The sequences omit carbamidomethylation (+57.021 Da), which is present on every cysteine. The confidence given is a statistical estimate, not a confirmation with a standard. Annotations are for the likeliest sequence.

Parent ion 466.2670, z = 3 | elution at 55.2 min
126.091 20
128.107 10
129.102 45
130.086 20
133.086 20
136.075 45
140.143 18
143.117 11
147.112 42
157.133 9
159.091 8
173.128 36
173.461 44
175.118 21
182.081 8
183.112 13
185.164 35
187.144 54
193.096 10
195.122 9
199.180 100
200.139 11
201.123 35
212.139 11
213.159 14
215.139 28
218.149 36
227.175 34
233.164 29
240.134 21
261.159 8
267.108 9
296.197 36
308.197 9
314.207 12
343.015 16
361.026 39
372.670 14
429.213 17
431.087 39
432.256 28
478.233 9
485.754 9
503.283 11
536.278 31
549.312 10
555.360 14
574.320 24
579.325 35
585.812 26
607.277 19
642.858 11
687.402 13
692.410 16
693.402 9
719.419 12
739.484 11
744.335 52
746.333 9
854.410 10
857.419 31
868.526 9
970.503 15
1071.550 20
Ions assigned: a2 199.18 | y6 744.34 | y1-H2O 129.10 | y1 147.11 | internal LVT-H2O 296.20 | y2 218.15 | y2-NH3 201.12 | b2 227.18 | y7 857.42 | y9 2+ 536.28 | y10 2+ 585.81 | y1-NH3 130.09 | y9 1071.55 | y5 607.28 | y7 2+ 429.21 | y8 970.50 | y6 2+ 372.67 | internal LVT 314.21 | y2-H2O 200.14 | y4 478.23 | y8 2+ 485.75
Potential peptides:
  ILVTLLHEMEAK, probability 0.99
Chemical formula: C63H109N15O18S
Error: -0.3 ppm
Share of listed intensity explained: 43%
Backbone bonds with an ion: 9 of 11
Precursor neutral mass: 1395.779 Da

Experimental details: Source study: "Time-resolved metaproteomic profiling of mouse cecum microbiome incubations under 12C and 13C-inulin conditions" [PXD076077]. Protease used: trypsin. Data were collected with HCD fragmentation on Orbitrap Fusion.